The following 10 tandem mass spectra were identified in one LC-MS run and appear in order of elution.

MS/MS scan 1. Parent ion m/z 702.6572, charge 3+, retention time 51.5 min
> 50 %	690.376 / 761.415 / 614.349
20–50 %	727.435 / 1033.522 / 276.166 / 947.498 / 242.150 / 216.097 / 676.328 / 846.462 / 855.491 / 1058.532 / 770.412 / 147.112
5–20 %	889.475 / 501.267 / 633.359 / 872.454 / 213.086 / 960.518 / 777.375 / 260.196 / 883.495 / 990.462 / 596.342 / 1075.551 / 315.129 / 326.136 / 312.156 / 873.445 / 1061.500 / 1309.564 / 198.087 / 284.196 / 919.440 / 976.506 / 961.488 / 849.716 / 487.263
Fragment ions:
* 276.166 = y2 +TR
* 676.328 = y6
* 777.375 = y7 +T
* 1309.564 = y11
* 242.150 = b2 +LQ
Top hit: LQAQDAGIYECHTPSTDTR
Probability correct: 0.90
Modified residues: none; Precursor mass error: +0.7 ppm; Explained intensity: 13%

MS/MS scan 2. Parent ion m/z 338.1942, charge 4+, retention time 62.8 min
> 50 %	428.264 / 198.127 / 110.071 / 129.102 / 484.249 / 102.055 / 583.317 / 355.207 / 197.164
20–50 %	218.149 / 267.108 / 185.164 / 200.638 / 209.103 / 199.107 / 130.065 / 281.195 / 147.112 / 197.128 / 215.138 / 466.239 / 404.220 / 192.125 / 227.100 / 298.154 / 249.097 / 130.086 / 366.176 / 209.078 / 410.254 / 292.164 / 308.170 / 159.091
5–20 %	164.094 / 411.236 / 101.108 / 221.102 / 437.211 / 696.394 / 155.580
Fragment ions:
* 147.112 = y1 +K
* 218.149 = y2 +A
* 355.207 = y3 +H
* 484.249 = y4 +E
* 583.317 = y5 +V
* 292.164 = y5++
* 696.394 = y6 +L
* 308.170 = y8+++ +PE
* 428.264 = b3 +KWL
* 129.102 = y1-H2O
* 130.086 = y1-NH3
* 466.239 = y4-H2O
* 404.220 = y7-H2O++
* 298.154 = b2-NH3
* 410.254 = b3-H2O
* 411.236 = b3-NH3
* 101.108 = a1
* 199.107 = int(PE-CO)
* 209.103 = int(HA)
* 227.100 = int(PE)
* 249.097 = int(EH-H2O)
* 267.108 = int(EH)
* 366.176 = int(VEH)
* 437.211 = int(VEHA)
* 102.055 = E immonium
* 110.071 = H immonium
* 159.091 = W immonium
Top hit: KWLPELVEHAK
Probability correct: 0.99
Modified residues: none; Precursor mass error: -1.9 ppm; Explained intensity: 69%

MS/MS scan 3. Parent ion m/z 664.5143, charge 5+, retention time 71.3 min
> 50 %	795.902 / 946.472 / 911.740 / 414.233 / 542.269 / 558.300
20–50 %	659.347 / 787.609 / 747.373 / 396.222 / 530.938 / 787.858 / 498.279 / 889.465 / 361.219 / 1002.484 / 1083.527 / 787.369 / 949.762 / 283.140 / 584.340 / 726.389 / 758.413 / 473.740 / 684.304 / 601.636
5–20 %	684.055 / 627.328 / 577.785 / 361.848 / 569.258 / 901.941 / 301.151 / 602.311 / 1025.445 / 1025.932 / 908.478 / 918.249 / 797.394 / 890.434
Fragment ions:
* 361.219 = y3 +SVR
* 498.279 = y4 +H
* 726.389 = y6 +VE
* 946.472 = y8 +GY
* 473.740 = y8++
* 1083.527 = y9 +H
* 542.269 = y9++
* 361.848 = y9+++
* 577.785 = y10++ +A
* 747.373 = y13++ +PEI
* 795.902 = y14++ +P
* 530.938 = y14+++
* 908.478 = y16++ +PK
* 584.340 = b6
* 301.151 = int(GDK)
* 414.233 = int(GDKL)
Top hit: AVGDKLPECEADDGCPKPPEIAHGYVEHSVR
Probability correct: 0.90
Modified residues: none; Precursor mass error: -2.8 ppm; Explained intensity: 48%

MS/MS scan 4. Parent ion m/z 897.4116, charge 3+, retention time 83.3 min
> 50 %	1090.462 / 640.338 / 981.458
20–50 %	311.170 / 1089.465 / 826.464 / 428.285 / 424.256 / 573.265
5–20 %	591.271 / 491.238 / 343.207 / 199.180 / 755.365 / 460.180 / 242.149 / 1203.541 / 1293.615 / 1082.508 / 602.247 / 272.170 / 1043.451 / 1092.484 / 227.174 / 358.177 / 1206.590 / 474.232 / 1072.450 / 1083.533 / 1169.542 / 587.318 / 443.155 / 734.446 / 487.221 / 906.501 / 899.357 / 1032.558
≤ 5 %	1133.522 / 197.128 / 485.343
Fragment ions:
* 272.170 = y2 +PR
* 343.207 = y3 +A
* 640.338 = y6 +PAE
* 755.365 = y7 +D
* 981.458 = y9 +PE
* 491.238 = y9++
* 1082.508 = y10 +T
* 1169.542 = y11 +S
* 1043.451 = y21++
* 242.149 = b3 +GAI
* 474.232 = b5-H2O
* 587.318 = b6-H2O
* 358.177 = int(PIM(+15.99))
* 487.221 = int(PIM(+15.99)E)
* 602.247 = int(PIM(+15.99)ED)
Top hit: GAIYSIPIM(+15.99)EDGGGGSSTPEDPAEAPR
Probability correct: 0.90
Modified residues: oxidation on M9; Precursor mass error: -1.8 ppm; Explained intensity: 43%

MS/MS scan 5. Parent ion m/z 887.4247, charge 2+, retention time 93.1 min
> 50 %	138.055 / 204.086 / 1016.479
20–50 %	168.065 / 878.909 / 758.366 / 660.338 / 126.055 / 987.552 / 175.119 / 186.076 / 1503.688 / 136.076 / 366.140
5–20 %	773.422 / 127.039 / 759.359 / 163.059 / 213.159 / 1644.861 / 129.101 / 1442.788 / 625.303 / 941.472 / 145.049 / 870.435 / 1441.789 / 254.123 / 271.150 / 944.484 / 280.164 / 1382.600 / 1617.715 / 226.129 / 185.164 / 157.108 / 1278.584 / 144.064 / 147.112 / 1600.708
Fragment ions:
* 175.119 = y1 +R
* 758.366 = y6
* 1278.584 = y10
* 1503.688 = y12 +PQ
* 1617.715 = y13 +N
* 271.150 = b2 +RN
* 625.303 = b5 +PQE
* 1016.479 = b8 +LYD
* 157.108 = y1-H2O
* 1600.708 = y13-NH3
* 254.123 = b2-NH3
* 878.909 = p-NH3++
* 136.076 = Y immonium
Top hit: RNPQELYDVYCFAR
Probability correct: 0.90
Modified residues: none; Precursor mass error: +2.5 ppm; Explained intensity: 30%

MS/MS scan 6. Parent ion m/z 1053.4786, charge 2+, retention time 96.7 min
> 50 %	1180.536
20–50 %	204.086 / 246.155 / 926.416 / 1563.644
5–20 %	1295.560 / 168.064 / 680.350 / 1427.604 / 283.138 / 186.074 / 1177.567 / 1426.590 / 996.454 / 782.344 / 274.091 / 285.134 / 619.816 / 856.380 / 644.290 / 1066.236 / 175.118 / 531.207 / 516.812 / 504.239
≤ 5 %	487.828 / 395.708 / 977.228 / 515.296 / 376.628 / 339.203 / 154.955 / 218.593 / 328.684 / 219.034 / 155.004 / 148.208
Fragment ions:
* 175.118 = y1 +R
* 246.155 = y2 +A
* 996.454 = y9
* 1180.536 = y11 +PS
* 1295.560 = y12 +D
* 1426.590 = y13 +M
* 1563.644 = y14 +H
* 782.344 = y14++
* 283.138 = b3 +GPQ
* 680.350 = b6 +LFH
* 926.416 = b8 +MD
* 285.134 = int(FH)
* 339.203 = int(PQL)
* 1427.604 = y13 isotope
Top hit: GPQLFHMDPSGTFVQCDAR
Probability correct: 0.90
Modified residues: none; Precursor mass error: -1.5 ppm; Explained intensity: 64%

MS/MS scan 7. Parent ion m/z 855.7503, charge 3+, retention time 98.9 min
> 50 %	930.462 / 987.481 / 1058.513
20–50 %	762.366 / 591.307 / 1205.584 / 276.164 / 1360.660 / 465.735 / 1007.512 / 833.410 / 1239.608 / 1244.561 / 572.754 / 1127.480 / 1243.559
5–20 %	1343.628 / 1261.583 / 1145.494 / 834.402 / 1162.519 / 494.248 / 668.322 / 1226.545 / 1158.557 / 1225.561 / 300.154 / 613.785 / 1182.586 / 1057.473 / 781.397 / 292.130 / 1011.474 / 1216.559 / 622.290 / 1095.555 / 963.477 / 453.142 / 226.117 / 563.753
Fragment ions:
* 276.164 = y2 +TR
* 591.307 = y5 +SVE
* 762.366 = y7 +GN
* 833.410 = y8 +A
* 930.462 = y9 +P
* 465.735 = y9++
* 987.481 = y10 +G
* 494.248 = y10++
* 1058.513 = y11 +A
* 1205.584 = y12 +F
* 292.130 = b2 +QY
* 1162.519 = b10
* 1261.583 = b11 +V
* 1360.660 = b12 +V
* 1057.473 = b9-H2O
* 1145.494 = b10-NH3
* 572.754 = b10-H2O++
* 1243.559 = b11-H2O
* 1244.561 = b11-NH3
* 622.290 = b11-H2O++
* 1343.628 = b12-NH3
* 226.117 = int(AGP)
Top hit: QYLVFHDGDSVVFAGPAGNSVETR
Probability correct: 0.90
Modified residues: none; Precursor mass error: -0.2 ppm; Explained intensity: 71%

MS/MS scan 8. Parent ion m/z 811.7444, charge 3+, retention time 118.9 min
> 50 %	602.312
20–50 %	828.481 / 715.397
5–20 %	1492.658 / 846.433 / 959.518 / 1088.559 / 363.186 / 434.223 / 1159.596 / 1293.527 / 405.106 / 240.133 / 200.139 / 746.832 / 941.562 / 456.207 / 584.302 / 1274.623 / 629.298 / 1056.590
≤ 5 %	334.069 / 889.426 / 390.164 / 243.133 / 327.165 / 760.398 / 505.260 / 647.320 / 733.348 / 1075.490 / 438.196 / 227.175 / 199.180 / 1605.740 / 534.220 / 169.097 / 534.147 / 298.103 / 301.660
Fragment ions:
* 363.186 = y3 +SEK
* 434.223 = y4 +A
* 505.260 = y5 +A
* 602.312 = y6 +P
* 301.660 = y6++
* 715.397 = y7 +I
* 828.481 = y8 +L
* 941.562 = y9 +I
* 1056.590 = y10 +D
* 200.139 = b2 +AK
* 733.348 = b7
* 846.433 = b8 +I
* 959.518 = b9 +L
* 1088.559 = b10 +E
* 1159.596 = b11 +A
* 1274.623 = b12 +D
* 1492.658 = b14 +CD
* 746.832 = b14++
* 1605.740 = b15 +I
* 584.302 = y6-H2O
* 169.097 = int(PA)
* 199.180 = int(IL-CO)
* 227.175 = int(IL)
* 240.133 = int(PAA)
* 243.133 = int(LE)
* 327.165 = int(PAAS)
* 334.069 = int(DCD)
* 390.164 = int(PYE)
* 405.106 = int(ADCD)
* 456.207 = int(PAASE)
* 534.220 = int(PYEGS)
Top hit: AKPYEGSILEADCDILIPAASEK
Probability correct: 0.99
Modified residues: none; Precursor mass error: -1.3 ppm; Explained intensity: 91%

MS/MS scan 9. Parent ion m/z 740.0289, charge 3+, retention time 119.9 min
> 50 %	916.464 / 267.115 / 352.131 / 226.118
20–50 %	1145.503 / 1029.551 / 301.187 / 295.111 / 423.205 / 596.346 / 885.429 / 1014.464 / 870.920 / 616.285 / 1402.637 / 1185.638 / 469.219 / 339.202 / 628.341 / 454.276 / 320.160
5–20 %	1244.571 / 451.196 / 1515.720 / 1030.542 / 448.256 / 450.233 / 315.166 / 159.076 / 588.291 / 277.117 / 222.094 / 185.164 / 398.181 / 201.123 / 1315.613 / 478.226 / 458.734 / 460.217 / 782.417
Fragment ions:
* 454.276 = y4
* 596.346 = y6 +AA
* 782.417 = y8 +AD
* 885.429 = y9 +C
* 1014.464 = y10 +E
* 1145.503 = y11 +M
* 1244.571 = y12 +V
* 1315.613 = y13 +A
* 1402.637 = y14 +S
* 1515.720 = y15 +L
* 870.920 = y17++ +PQ
* 159.076 = b2 +TG
* 315.166 = b4 +VG
* 478.226 = b5 +Y
* 460.217 = b5-H2O
* 450.233 = a5
* 320.160 = int(VGY)
* 339.202 = int(PQL)
Top hit: TGVGYPQLSAVMECADAAHGLK
Probability correct: 0.99
Modified residues: none; Precursor mass error: +4.1 ppm; Explained intensity: 36%
Likely interfering peptide: MYGVLPWNAFPGK/2 at m/z 740.38, with b2 295.111, y3 301.187, b3 352.131, y4 448.256, b4 451.196, y8 916.464, y9 1029.551, y11 1185.638

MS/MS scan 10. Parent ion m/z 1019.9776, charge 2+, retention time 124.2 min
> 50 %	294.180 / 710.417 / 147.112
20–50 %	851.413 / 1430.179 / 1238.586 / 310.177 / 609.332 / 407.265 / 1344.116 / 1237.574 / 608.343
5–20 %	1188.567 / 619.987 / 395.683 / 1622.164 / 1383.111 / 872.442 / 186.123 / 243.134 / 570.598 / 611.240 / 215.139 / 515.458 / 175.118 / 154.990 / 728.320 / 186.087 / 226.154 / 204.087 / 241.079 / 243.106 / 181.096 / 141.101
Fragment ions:
* 147.112 = y1 +K
* 294.180 = y2 +F
* 407.265 = y3 +L
* 608.343 = y5 +NS
* 851.413 = y7 +NE
* 186.087 = b2 +GQ
Top hit: GQCDLELINVCNENSLFK
Probability correct: 0.90
Modified residues: none; Precursor mass error: -4.6 ppm; Explained intensity: 32%

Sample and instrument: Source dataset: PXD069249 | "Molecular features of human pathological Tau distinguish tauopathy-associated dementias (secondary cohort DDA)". The origin of the sample is Homo sapiens. Experimental condition: material: brain tissue, Brodmann area 39; extract: sarkosyl-insoluble fraction; clinical group: progressive supranuclear palsy. The proteins had been digested by trypsin. Recorded with HCD fragmentation (instrument: Q Exactive HF).